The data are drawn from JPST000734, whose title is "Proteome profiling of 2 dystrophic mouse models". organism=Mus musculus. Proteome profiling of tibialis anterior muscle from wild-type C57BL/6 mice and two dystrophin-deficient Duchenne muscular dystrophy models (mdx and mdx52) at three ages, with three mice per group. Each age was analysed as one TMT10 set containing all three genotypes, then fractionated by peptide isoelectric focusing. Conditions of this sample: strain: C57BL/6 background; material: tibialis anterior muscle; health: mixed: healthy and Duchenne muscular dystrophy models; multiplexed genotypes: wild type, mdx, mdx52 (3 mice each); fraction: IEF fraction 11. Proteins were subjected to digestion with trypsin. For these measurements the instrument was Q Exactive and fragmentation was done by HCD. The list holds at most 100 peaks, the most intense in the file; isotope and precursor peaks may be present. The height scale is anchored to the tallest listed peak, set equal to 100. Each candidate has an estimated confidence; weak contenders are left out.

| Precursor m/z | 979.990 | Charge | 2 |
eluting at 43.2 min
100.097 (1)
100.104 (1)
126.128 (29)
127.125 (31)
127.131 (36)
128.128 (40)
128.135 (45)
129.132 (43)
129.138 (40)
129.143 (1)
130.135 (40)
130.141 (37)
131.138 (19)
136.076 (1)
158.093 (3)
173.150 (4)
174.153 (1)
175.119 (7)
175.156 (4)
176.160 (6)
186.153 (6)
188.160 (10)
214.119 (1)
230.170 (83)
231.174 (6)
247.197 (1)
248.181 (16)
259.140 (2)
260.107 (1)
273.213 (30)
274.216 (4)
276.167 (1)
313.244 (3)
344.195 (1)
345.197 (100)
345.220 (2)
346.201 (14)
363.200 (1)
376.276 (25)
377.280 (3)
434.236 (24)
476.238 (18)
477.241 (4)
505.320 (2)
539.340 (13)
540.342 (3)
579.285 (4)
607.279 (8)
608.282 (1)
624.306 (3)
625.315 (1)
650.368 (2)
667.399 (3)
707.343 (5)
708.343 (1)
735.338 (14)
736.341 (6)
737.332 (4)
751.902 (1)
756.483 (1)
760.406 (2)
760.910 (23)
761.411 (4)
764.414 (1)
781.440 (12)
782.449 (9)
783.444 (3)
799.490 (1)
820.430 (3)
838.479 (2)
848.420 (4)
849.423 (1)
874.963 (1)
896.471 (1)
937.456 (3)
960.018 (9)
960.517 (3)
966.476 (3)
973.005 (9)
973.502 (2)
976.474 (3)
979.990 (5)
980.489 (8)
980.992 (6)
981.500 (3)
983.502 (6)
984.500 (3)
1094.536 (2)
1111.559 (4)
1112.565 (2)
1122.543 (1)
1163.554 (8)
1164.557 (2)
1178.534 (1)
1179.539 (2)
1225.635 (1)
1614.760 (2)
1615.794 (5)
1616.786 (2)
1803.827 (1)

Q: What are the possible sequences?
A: [TMT6plex]-N[Deamidated]MMQIQSDNQYK[TMT6plex] (confidence 99%)

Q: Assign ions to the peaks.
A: reporter ion = 126.128 | reporter ion = 127.125 | reporter ion = 127.131 | reporter ion = 128.128 | reporter ion = 128.135 | reporter ion = 129.132 | reporter ion = 129.138 | reporter ion = 129.143 | reporter ion = 130.135 | reporter ion = 130.141 | reporter ion = 131.138 | Y immonium = 136.076 | tag ion = 230.170 | tag ion 13C = 231.174 | internal MQ = 260.107 | b1 = 345.197 | b1 13C = 346.201 | y1 = 376.276 | y1 13C = 377.280 | b2 = 476.238 | b2 13C = 477.241 | y2 = 539.340 | y2 13C = 540.342 | a3 = 579.285 | b3 = 607.279 | b3 13C = 608.282 | y3-NH3 = 650.368 | y3 = 667.399 | a4 = 707.343 | a4 13C = 708.343 | b4 = 735.338 | b4 13C = 736.341 | y4-NH3 = 764.414 | y4 = 781.440 | y4 13C = 782.449 | a5 = 820.430 | b5 = 848.420 | b5 13C = 849.423 | y5 = 896.471 | y6-NH3 = 966.476 | b6 = 976.474 | parent++ = 979.990 | parent++ 13C = 980.489 | parent++ 13C2 = 980.992 | parent++ 13C3 = 981.500 | y6 = 983.502 | y6 13C = 984.500 | y7-NH3 = 1094.536 | y7 = 1111.559 | y7 13C = 1112.565 | b8 = 1178.534